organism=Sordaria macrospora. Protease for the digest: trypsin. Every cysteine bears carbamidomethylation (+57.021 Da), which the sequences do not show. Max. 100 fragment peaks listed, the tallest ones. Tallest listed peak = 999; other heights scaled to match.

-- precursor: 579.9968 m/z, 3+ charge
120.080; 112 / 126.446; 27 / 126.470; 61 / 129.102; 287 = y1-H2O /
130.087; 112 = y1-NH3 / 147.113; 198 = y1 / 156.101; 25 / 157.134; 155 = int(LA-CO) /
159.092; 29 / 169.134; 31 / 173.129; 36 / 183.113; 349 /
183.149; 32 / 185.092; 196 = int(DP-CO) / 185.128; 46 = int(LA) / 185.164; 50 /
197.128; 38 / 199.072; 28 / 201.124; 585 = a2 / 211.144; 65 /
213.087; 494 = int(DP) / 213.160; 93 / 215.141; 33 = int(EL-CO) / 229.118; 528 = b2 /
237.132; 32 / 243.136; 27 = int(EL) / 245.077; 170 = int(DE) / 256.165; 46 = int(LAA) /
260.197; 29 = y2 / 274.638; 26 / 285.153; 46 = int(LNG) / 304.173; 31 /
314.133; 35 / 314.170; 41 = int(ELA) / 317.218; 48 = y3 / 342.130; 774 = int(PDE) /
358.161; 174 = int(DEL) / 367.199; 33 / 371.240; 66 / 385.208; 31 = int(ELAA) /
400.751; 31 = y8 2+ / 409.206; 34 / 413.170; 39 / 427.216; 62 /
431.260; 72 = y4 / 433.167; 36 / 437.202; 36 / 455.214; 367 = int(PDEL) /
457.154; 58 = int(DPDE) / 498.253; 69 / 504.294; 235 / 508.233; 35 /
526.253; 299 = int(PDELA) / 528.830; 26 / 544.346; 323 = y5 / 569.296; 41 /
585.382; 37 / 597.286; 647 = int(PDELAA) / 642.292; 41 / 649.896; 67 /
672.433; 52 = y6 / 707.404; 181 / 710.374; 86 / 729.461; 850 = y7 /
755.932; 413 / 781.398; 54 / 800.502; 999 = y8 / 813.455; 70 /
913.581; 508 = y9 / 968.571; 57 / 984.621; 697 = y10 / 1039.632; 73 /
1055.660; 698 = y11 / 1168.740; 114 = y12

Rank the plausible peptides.
IDPDELAALAGKLNGLK (confidence 0.99)

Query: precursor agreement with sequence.
We calculate m/z 579.9964, so the error is +0.8 ppm.